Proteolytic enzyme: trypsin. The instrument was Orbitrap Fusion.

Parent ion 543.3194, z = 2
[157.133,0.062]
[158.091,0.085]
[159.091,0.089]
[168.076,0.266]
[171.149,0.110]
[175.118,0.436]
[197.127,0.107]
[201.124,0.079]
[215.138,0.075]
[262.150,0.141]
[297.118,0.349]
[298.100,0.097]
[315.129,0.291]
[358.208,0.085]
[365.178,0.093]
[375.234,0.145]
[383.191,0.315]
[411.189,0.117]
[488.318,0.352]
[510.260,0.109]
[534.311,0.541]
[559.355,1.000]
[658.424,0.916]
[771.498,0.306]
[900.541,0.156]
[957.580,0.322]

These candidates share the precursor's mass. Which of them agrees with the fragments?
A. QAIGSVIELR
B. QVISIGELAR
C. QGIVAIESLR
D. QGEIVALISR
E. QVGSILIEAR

The answer is D.

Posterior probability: 0.99
Peak labels: 158.091 [a2], 168.076 [b2-H2O], 175.118 [y1], 201.124 [internal-IS], 262.150 [y2], 297.118 [b3-H2O], 298.100 [b3-NH3], 315.129 [b3], 358.208 [y3-NH3], 375.234 [y3], 411.189 [b4-NH3], 488.318 [y4], 510.260 [b5-NH3], 534.311 [precursor-H2O 2+], 559.355 [y5], 658.424 [y6], 771.498 [y7], 900.541 [y8], 957.580 [y9]